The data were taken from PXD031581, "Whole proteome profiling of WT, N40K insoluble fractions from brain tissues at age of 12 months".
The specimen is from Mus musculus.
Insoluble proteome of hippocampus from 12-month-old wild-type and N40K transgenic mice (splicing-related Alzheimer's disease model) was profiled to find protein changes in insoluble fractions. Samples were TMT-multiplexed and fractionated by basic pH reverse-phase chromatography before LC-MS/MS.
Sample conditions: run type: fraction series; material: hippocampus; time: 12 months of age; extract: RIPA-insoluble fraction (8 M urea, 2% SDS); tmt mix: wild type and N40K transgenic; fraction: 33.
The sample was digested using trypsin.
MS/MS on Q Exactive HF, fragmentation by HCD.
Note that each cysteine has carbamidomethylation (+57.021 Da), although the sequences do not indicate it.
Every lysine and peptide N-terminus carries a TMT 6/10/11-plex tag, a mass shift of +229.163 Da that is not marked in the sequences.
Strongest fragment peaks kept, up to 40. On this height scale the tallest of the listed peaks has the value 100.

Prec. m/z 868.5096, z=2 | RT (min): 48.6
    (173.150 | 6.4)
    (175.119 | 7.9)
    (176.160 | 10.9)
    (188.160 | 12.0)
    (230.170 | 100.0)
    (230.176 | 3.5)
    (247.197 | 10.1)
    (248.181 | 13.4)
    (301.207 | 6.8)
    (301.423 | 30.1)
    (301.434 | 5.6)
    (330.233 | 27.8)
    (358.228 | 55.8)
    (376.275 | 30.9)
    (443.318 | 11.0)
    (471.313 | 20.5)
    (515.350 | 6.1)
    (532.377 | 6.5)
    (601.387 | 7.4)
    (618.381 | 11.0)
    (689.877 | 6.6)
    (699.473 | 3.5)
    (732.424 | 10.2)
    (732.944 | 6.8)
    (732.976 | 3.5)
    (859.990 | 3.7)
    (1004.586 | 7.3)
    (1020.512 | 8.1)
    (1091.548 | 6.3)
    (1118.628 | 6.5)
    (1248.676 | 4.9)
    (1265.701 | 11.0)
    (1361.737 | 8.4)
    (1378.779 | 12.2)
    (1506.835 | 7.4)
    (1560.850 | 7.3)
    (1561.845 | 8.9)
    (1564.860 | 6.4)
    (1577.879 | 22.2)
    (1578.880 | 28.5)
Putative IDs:
* QLFNCQALRK, 99%
Mods: only the fixed ones
Molecular formula: C71[13C]8H132N20[15N]2O19S
Calculated monoisotopic mass: 1734.9969 Da
Precursor error: +4.5 ppm
Backbone bonds with an ion: 8 of 9
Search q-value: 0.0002
Source protein: Leucine-rich repeat-containing protein 7 (Lrrc7, Q80TE7)
Position in protein: 64-73
Order taken from the database: C5-Q6
Assignments: 230.170 whole tag, 330.233 a1, 358.228 b1, 376.275 y1, 443.318 a2, 471.313 b2, 515.350 y2-NH3, 532.377 y2, 618.381 b3, 699.473 y4-NH3, 732.424 b4, 859.990 p-NH3^2+, 1004.586 y6, 1020.512 b6, 1091.548 b7, 1118.628 y7, 1248.676 y8-NH3, 1265.701 y8, 1378.779 y9